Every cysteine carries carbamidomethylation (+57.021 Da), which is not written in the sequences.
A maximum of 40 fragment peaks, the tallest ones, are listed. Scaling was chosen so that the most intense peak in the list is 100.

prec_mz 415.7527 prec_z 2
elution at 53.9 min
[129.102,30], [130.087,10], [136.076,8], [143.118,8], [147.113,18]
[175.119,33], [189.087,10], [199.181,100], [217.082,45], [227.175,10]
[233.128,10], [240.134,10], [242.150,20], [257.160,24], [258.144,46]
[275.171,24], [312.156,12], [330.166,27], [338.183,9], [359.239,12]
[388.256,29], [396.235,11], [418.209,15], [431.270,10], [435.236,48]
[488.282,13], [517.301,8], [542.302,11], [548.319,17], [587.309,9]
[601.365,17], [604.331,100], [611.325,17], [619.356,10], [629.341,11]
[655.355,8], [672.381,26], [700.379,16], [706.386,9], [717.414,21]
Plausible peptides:
1) LISELQK (confidence 99%)
Molecular formula: C37H67N9O12
Matched intensity: 62%
Backbone bonds with an ion: 6 of 6
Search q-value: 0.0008
Protein: Telomere-associated protein RIF1 (RIF1, Q5UIP0)
Species: Homo sapiens
Fragment annotation: y1 = 147.113, y2 = 275.171, y3 = 388.256, y4 = 517.301, y5 = 604.331, y6 = 717.414, b2 = 227.175, y1-H2O = 129.102, y1-NH3 = 130.087, y2-H2O = 257.160, y2-NH3 = 258.144, y5-NH3 = 587.309, a2 = 199.181, internal SE-CO = 189.087, internal SE = 217.082, internal LQ = 242.150, internal ISE-H2O = 312.156, internal ISE = 330.166

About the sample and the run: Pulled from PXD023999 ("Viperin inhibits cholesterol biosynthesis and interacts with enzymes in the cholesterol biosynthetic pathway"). This sample is of Homo sapiens origin. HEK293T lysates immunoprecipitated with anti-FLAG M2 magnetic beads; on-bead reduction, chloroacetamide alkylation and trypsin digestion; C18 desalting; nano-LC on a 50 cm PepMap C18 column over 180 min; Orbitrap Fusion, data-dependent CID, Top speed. Recorded for this sample: strain: HEK293T; material: cells; genotype: 3x-FLAG empty vector; treatment: anti-FLAG pull-down; extract: anti-FLAG immunoprecipitation. The peptides come from proteins digested with trypsin. MS2 spectra: HCD, acquired on Orbitrap Fusion.